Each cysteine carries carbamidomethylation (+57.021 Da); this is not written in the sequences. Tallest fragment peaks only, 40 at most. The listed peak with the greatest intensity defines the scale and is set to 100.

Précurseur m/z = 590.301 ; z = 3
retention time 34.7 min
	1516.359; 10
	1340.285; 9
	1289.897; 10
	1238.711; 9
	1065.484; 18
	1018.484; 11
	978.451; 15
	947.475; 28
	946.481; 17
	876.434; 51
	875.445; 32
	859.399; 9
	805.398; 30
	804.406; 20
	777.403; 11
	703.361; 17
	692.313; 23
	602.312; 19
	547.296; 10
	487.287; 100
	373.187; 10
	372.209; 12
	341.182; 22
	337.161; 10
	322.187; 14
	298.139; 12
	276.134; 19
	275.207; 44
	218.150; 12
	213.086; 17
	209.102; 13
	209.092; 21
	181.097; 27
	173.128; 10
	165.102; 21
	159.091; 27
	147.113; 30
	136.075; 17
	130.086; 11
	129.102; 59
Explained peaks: 147.11 (y1+ +K), 275.21 (y2+ +K), 487.29 (y4+ +PD), 602.31 (y5+ +D), 703.36 (y6+ +T), 804.41 (y7+ +T), 875.45 (y8+ +A), 946.48 (y9+ +A), 129.10 (y1-H2O+), 130.09 (y1-NH3+), 209.09 (b2-H2O+), 692.31 (b6-H2O+), 805.40 (b7-H2O+), 876.43 (b8-H2O+), 947.48 (b9-H2O+), 209.10 (int AH), 213.09 (int DP), 276.13 (int FQ), 322.19 (int AHL), 337.16 (int QAH), 341.18 (int PDK), 373.19 (int PFQ)
Assignment: EPFQAHLAATTDPDKK
ID confidence: high
Monoisotopic mass: 1767.8792 Da; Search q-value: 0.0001; From protein: Cysteine--tRNA ligase, cytoplasmic (CARS1, A0A671X7Q2); Residues: 221-236; Organism: Sparus aurata; Order not fixed by the main ion series: E1-L7, P13-D14

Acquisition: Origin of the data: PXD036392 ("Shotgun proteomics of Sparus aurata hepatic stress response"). The sample was sourced from Sparus aurata. Label-free shotgun proteomics of gilthead seabream liver to characterise the hepatic stress response. Three separate trials (overcrowding, repeated net handling with air exposure, and hypoxia) each compared a control group with a challenged group in triplicate tanks, with two fish sampled per tank. Sample conditions: material: liver; trial: overcrowding; time: 54 days. Peptides were produced with trypsin as the protease. Mass spectrometer used: Q Exactive.